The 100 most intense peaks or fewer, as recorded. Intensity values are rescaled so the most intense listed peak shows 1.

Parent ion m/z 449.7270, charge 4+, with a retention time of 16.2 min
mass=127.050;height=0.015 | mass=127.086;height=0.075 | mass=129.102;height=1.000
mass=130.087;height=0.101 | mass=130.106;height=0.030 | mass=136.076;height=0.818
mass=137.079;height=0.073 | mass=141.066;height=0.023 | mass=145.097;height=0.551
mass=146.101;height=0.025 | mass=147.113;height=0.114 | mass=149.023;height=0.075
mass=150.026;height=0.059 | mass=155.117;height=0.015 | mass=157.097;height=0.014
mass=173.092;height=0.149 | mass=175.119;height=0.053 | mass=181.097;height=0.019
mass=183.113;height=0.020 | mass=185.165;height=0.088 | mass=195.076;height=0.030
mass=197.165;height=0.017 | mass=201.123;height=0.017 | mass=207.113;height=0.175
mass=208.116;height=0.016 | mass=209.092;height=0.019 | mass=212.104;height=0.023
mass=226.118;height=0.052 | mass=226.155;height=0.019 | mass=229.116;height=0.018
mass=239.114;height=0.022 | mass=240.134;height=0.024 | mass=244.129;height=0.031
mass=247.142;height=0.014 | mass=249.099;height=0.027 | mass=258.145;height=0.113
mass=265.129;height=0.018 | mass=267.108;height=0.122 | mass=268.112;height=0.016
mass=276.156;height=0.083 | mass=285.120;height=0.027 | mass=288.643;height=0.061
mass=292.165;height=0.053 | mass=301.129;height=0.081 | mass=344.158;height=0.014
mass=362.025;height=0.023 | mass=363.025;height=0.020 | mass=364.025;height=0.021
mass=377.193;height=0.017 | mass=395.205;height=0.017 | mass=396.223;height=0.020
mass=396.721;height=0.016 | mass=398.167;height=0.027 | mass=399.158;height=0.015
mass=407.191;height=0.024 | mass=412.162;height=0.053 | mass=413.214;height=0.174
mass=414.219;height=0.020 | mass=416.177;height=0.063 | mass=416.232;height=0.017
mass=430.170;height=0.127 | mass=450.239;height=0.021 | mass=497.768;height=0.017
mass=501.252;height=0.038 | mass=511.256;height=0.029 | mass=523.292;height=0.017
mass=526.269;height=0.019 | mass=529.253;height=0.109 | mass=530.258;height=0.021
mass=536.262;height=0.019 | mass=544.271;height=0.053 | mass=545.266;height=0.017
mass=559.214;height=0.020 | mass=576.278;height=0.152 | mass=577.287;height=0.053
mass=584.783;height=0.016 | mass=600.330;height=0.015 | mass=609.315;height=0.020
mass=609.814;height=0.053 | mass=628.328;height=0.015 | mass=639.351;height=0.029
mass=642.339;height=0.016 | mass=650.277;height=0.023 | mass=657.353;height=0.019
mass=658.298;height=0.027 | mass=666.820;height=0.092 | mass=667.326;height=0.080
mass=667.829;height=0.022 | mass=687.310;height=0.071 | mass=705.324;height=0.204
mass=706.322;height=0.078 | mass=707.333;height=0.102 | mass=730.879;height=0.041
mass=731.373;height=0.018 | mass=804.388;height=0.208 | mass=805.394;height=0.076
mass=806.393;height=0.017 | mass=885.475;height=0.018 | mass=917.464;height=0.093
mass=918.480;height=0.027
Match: TAYKDGDKLVEYHEK
Confidence: confident
Other contenders: n/a
Modified residues: none | Molecular formula: C80H122N20O27 | Monoisotopic mass: 1794.8788 Da | Error: +0.0 ppm | Explained intensity: 77% | Bond coverage: 12 of 14 | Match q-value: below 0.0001 | Species: Phaeodactylum tricornutum | Observed mass: 1794.879 Da
Annotated peaks: 147.11 (y1) | 276.16 (y2) | 413.21 (y3) | 207.11 (y3++) | 576.28 (y4) | 288.64 (y4++) | 705.32 (y5) | 804.39 (y6) | 917.46 (y7) | 523.29 (y8++) | 609.32 (y10++) | 666.82 (y11++) | 730.88 (y12++) | 173.09 (b2) | 129.10 (y1-H2O) | 130.09 (y1-NH3) | 258.15 (y2-H2O) | 395.21 (y3-H2O) | 687.31 (y5-H2O) | 344.16 (y5-H2O++) | 145.10 (a2) | 239.11 (int HE-CO) | 244.13 (int KD) | 249.10 (int HE-H2O) | 267.11 (int HE) | 292.17 (int YK) | 301.13 (int YH) | 407.19 (int YKD) | 412.16 (int EYH-H2O) | 416.18 (int KDGD) | 430.17 (int EYH) | 559.21 (int EYHE) | 136.08 (immonium Y) | 130.11 (y1-H2O isotope) | 137.08 (immonium Y isotope) | 146.10 (a2 isotope) | 268.11 (int HE isotope) | 414.22 (y3 isotope) | 577.29 (y4 isotope) | 667.33 (y11++ isotope) | 667.83 (y11++ 2nd isotope) | 706.32 (y5 isotope) | 805.39 (y6 isotope) | 806.39 (y6 2nd isotope)

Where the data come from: Biological source: Phaeodactylum tricornutum. The sample: material: cells. The digesting enzyme was trypsin. The peptides were measured on Q Exactive Plus.